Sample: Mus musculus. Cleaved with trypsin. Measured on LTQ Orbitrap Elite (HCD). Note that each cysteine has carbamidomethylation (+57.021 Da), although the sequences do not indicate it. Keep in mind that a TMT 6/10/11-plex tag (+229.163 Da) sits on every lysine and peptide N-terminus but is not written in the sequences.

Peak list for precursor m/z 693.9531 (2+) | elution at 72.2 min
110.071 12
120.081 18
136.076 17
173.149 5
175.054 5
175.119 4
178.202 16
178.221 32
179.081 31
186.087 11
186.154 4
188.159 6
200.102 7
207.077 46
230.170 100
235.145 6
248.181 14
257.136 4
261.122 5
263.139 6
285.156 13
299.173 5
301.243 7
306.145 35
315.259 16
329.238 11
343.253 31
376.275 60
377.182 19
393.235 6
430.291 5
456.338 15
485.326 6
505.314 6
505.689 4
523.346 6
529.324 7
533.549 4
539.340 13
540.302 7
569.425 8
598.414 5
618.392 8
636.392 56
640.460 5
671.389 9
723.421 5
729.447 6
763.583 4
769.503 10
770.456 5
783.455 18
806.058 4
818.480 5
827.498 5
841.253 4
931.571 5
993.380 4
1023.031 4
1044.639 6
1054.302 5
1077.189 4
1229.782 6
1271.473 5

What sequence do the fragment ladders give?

For precursor m/z 693.9531 and charge 2+: neutral mass 1385.892 Da.

Take water plus a proton (19.018) as the start and read the y series from the C-terminus:
y1 376.275: +357.257 = K(+229.16)
y2 505.314: +129.039 = E
y3 618.392: +113.078 = L/I
y5 818.480: +200.088 = possibly A + E (order not shown)
y6 931.571: +113.091 = L/I
y7 1044.639: +113.068 = L/I
Spacing between the final y ion and MH+: 342.26 = L/I with the terminal +229.16

b-ion series, N-terminus onward, starting at 1.007 (a proton):
b1 343.253: +342.246 = L/I with the terminal +229.16
b2 456.338: +113.085 = L/I
b3 569.425: +113.087 = L/I
b4 640.460: +71.035 = A
b5 769.503: +129.043 = E
Subtract the last b ion from the whole peptide (MH+, less water): 599.39 = residues not identified by this step

Result: LLLAELEK, 1385.890 Da (calculated). The steps do not tell L from I, so the letters chosen there are not shown by the ladders.

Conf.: 99%
Fragment assignments: 230.17 = intact tag; 376.28 = y1; 343.25 = b1; 315.26 = a1; 456.34 = b2; 769.50 = b5; 569.43 = b3; 618.39 = y3; 505.31 = y2; 1044.64 = y7; 729.45 = y4-H2O; 640.46 = b4; 818.48 = y5; 931.57 = y6